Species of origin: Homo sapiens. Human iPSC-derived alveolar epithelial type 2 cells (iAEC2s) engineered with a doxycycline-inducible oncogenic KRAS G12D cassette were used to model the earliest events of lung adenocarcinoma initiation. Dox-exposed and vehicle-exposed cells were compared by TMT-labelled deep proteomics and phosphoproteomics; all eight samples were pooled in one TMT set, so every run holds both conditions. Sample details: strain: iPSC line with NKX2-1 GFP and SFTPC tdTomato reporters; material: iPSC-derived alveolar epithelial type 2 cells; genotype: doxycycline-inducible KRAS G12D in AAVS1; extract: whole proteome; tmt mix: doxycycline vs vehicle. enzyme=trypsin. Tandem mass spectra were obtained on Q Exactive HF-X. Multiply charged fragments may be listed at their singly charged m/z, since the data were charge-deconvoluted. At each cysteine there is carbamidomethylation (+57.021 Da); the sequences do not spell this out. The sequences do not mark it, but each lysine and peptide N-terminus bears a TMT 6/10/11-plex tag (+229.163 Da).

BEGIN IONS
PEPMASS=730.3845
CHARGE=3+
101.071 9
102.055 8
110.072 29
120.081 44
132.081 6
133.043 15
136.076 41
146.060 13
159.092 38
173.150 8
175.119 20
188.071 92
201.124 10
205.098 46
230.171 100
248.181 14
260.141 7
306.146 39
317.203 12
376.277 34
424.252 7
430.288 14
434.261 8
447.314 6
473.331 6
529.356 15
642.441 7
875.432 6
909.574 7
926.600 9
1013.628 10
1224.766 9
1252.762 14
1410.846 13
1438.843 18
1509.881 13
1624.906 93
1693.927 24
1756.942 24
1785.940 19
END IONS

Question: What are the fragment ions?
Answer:
205.098	y1 +W
306.146	y2 +T
317.203	b1 +S
430.288	b2 +L
529.356	b3 +V
642.441	b4 +L
926.600	b6 +QR
1252.762	b9 +PQT
1438.843	b10 +W
1509.881	b11 +A
1624.906	b12 +D
909.574	b6-NH3
1224.766	a9
1410.846	a10
101.071	Imm-Q
133.043	Imm-C(cam)
159.092	Imm-W
230.171	whole tag

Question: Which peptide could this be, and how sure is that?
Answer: SLVLQRPQTWADCVTW
Confidence: 99%

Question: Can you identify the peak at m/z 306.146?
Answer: m/z 306.146 is labelled y2, which refers to the last 2 residues (TW), charge 1+.

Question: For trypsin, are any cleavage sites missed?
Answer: None.

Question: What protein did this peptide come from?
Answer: Ubiquitin-like modifier-activating enzyme 1 (UBA1, P22314), residues 694 to 709.